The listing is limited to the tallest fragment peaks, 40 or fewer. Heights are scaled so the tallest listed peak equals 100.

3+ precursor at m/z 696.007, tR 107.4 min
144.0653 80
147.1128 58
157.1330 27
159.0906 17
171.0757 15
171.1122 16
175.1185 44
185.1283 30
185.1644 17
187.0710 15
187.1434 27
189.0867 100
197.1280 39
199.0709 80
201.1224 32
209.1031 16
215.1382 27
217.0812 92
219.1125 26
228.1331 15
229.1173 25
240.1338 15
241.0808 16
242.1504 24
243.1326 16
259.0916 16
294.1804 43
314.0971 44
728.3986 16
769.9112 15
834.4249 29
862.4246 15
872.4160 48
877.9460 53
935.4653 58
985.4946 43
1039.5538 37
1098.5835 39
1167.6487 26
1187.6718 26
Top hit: DTDSEEELKEAFR[Dimethyl]VFDK
Posterior probability: 30%
Assignments: 147.11 (y1), 1039.55 (y8), 1167.65 (y9), 769.91 (y12 2+), 834.42 (y13 2+), 877.95 (y14 2+), 935.47 (y15 2+), 217.08 (b2), 199.07 (b2-H2O), 314.10 (b3-H2O), 189.09 (a2), 215.14 (int(EL-CO)), 219.11 (int(AF)), 241.08 (int(EE-H2O)), 243.13 (int(EL)), 259.09 (int(EE))

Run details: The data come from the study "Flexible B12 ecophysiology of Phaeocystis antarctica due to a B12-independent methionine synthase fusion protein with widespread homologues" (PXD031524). The sample originates from Phaeocystis antarctica. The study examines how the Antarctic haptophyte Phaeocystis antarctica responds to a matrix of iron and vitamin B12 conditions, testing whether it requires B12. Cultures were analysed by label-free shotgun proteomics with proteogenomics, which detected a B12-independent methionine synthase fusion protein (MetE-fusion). Proteins were proteolysed with trypsin. For these measurements the instrument was Q Exactive.